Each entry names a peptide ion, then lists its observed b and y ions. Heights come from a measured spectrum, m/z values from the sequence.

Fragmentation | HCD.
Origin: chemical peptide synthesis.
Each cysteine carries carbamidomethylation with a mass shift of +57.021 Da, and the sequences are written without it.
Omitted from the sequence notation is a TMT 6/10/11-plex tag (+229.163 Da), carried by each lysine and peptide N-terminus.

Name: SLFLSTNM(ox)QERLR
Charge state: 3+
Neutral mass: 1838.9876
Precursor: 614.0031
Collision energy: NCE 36
质荷比, 相对强度, 归属
577.355, 100, b3
175.119, 65, y1
690.439, 51, b4
430.286, 41, b2
222.656, 38, y3++
777.471, 27, b5
317.202, 16, b1
288.203, 11, y2
351.206, 11, y5++
878.518, 11, b6
992.561, 11, b7
444.304, 8, y3
776.903, 8, b11++
833.445, 8, b12++
573.347, 5, y4
701.405, 5, y5
762.404, 3, y12++

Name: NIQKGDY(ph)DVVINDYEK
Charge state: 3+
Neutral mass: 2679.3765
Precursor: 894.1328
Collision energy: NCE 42
质荷比, 相对强度, 归属
736.863, 100, b8++
376.276, 82, y1
557.835, 64, b6++
344.213, 53, b1
668.382, 49, y3
505.318, 30, y2
897.452, 29, y5
457.297, 26, b2
585.356, 23, b3
1010.536, 18, y6
783.409, 17, y4
786.397, 17, b9++
471.810, 11, b4++
679.349, 9, b7++
1208.672, 8, y8
500.321, 7, b5++
1114.662, 6, b6
835.931, 5, b10++
892.473, 4, b11++

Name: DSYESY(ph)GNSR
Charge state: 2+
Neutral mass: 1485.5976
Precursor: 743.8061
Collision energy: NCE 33
质荷比, 相对强度, 归属
345.197, 100, b1
724.335, 74, b4
1142.415, 64, y9
175.119, 55, y1
763.277, 55, y6
432.229, 34, b2
262.151, 32, y2
811.367, 29, b5
595.292, 27, b3
1055.383, 25, y8
1312.493, 20, b9
1225.461, 19, b8
433.215, 15, y4
1054.397, 12, b6
1111.418, 12, b7
892.320, 11, y7
676.245, 8, y5
376.194, 6, y3

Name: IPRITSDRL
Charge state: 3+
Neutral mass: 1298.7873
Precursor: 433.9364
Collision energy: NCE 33
质荷比, 相对强度, 归属
506.803, 100, b7++
343.254, 57, b1
591.310, 56, y5
298.708, 45, b3++
288.203, 38, y2
490.262, 28, y4
479.277, 27, y8++
704.394, 19, y6
449.290, 8, b6++
403.230, 7, y3
132.102, 6, y1
405.774, 6, b5++
296.158, 2, y5++
355.250, 2, b4++

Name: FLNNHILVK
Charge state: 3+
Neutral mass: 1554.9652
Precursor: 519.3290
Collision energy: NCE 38
质荷比, 相对强度, 归属
588.428, 100, y3
718.409, 98, b4
376.276, 50, y1
475.344, 49, y2
428.237, 35, b5++
604.366, 29, b3
701.512, 23, y4
490.323, 10, b2
855.467, 10, b5
377.239, 9, b1
484.779, 6, b6++
419.789, 2, y5++
541.321, 2, b7++

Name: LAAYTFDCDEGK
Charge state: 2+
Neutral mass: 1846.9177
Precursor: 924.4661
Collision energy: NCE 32
质荷比, 相对强度, 归属
485.328, 100, b3
414.291, 94, b2
343.254, 90, b1
562.340, 87, y3
837.397, 76, y5
433.297, 68, y2
648.392, 61, b4
1011.535, 52, b7
1200.540, 45, y8
1505.678, 36, y11
749.440, 35, b5
952.424, 33, y6
1099.493, 33, y7
1286.592, 33, b9
1363.604, 32, y9
1434.641, 27, y10
376.276, 24, y1
677.367, 16, y4
1415.635, 14, b10
896.508, 13, b6
1171.566, 5, b8
1472.656, 4, b11

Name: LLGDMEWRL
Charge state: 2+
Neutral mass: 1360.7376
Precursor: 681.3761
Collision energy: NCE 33
质荷比, 相对强度, 归属
474.282, 100, y3
888.470, 98, b6
628.387, 92, b4
734.365, 68, y5
343.254, 45, b1
615.829, 36, b8++
1019.498, 29, y8
906.414, 24, y7
456.338, 20, b2
759.427, 16, b5
1074.549, 7, b7
288.203, 4, y2
513.360, 3, b3
132.102, 2, y1